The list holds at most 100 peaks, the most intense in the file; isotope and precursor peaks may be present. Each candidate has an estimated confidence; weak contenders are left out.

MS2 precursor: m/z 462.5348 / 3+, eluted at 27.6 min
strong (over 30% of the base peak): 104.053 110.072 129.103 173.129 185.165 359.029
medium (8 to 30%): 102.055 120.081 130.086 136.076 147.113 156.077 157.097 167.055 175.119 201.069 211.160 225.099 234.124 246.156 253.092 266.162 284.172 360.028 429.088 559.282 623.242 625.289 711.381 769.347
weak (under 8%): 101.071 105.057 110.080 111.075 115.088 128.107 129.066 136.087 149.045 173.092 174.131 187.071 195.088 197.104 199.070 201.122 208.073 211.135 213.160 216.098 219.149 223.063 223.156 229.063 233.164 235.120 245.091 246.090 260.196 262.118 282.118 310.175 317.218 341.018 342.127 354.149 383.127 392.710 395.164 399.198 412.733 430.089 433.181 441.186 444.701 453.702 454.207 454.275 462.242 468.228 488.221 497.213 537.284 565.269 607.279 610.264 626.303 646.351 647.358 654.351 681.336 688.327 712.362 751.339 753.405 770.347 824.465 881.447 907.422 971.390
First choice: MNFSHGSPEDHK - 0.99
Modifications: none | Formula: C58H84N18O20S | Precursor mass error: -0.3 ppm | Intensity explained: 42% | Backbone bonds with an ion: 8 of 11 | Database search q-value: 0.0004
What each peak is:
| m/z | ion |
|---|---|
| 102.055 | immonium E |
| 104.053 | immonium M |
| 105.057 | immonium M 13C |
| 110.072 | immonium H |
| 111.075 | immonium H 13C |
| 120.081 | immonium F |
| 129.103 | y1-H2O+ |
| 130.086 | y1-NH3+ |
| 147.113 | y1+ |
| 229.063 | b2-NH3+ |
| 246.090 | b2+ |
| 266.162 | y2-H2O+ |
| 282.118 | internal-SHG |
| 284.172 | y2+ |
| 342.127 | internal-PED |
| 399.198 | y3+ |
| 444.701 | y8-H2O++ |
| 453.702 | y8++ |
| 454.207 | y8++ 13C |
| 488.221 | y9-H2O++ |
| 497.213 | y9++ |
| 607.279 | y5-H2O+ |
| 625.289 | y5+ |
| 751.339 | y7-H2O+ |
| 769.347 | y7+ |
| 770.347 | y7+ 13C |

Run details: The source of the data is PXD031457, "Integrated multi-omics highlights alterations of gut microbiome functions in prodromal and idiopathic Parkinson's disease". Experimental condition: organism: human gut metagenome; material: feces. The proteins were cleaved with trypsin. Spectra were acquired on Q Exactive HF.